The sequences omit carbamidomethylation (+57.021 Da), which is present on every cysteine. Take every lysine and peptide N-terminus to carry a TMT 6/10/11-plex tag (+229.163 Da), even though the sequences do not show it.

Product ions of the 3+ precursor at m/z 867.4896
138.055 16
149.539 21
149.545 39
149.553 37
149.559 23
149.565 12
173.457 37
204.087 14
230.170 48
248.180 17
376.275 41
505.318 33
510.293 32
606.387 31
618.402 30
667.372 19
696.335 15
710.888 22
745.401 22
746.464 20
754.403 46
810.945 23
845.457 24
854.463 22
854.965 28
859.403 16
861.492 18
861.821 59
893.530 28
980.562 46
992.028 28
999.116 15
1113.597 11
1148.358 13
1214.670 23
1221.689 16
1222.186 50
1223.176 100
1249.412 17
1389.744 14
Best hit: STQ[Deamidated]KDVSQSSISFQIEK - 0.80
Fragment ions: 230.170 -> intact tag; 754.403 -> b10^2; 980.562 -> y6; 376.275 -> y1; 505.318 -> y2; 510.293 -> b5^2; 618.402 -> y3; 893.530 -> y5; 854.965 -> b12^2+i; 992.028 -> b14^2; 845.457 -> b12-18^2; 810.945 -> b11^2; 745.401 -> b10-18^2; 854.463 -> b12^2; 710.888 -> b9^2; 746.464 -> y4; 667.372 -> b8^2

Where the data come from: Source species: Homo sapiens. Recorded for this sample: material: sperm from semen; clinical group: normal. Cleaved with trypsin. Fragment spectra were generated by HCD and measured on Orbitrap Fusion.